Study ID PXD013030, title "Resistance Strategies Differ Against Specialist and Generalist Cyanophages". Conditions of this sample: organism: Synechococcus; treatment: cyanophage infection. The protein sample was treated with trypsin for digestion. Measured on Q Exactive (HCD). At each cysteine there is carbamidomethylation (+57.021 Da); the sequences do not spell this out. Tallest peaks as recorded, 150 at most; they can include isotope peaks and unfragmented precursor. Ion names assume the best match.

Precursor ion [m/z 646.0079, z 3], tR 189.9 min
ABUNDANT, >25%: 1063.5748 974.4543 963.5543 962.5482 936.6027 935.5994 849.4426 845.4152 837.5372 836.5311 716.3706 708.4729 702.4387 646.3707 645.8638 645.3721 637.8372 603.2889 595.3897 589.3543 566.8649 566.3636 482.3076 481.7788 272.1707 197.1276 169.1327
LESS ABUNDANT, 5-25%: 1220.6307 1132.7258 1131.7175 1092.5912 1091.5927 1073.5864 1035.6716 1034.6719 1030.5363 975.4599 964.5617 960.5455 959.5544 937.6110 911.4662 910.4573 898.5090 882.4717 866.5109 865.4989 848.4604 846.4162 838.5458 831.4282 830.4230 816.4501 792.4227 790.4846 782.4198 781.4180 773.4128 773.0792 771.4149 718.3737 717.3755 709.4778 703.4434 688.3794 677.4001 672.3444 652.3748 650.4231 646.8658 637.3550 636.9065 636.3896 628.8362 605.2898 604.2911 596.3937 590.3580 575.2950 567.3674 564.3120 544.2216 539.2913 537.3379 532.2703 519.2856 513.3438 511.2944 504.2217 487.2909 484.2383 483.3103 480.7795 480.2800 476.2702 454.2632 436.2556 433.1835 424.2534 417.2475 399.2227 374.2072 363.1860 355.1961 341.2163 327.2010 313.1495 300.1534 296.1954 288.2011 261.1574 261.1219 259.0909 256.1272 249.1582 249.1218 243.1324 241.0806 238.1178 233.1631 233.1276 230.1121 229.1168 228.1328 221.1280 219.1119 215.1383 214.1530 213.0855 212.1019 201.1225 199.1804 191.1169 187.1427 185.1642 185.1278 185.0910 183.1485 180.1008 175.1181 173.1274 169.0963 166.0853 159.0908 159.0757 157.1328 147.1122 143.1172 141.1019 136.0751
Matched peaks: [(147.1122, "y1"), (363.1860, "y3"), (476.2702, "y4"), (589.3543, "y5"), (702.4387, "y6"), (865.4989, "y7"), (962.5482, "y8"), (481.7788, "y8^2"), (1091.5927, "y9"), (1220.6307, "y10"), (433.1835, "b3"), (504.2217, "b4"), (603.2889, "b5"), (716.3706, "b6"), (845.4152, "b7"), (974.4543, "b8"), (1073.5864, "y9-H2O"), (539.2913, "b5-CH4SO"), (652.3748, "b6-CH4SO"), (781.4180, "b7-CH4SO"), (910.4573, "b8-CH4SO"), (575.2950, "a5"), (688.3794, "a6"), (300.1534, "EAV internal"), (374.2072, "PYI internal"), (487.2909, "PYIL internal"), (136.0751, "imm Y"), (590.3580, "y5+i"), (604.2911, "b5+i"), (605.2898, "b5+2i"), (703.4434, "y6+i"), (717.3755, "b6+i"), (718.3737, "b6+2i"), (782.4198, "b7-CH4SO+i"), (846.4162, "b7+i"), (911.4662, "b8-CH4SO+i"), (963.5543, "y8+i"), (964.5617, "y8+2i"), (975.4599, "b8+i"), (1092.5912, "y9+i")]
Proposed sequence: RM[+15.9949]EAVLEEPYILLTDK (very strong, 99%)
Theoretical neutral mass: 1935.0023 Da; Precursor error: -0.2 ppm; Intensity explained: 30%; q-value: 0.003; Termini: one end was not made by the enzyme; Order not shown by the fragments: R1-E3, T14-D15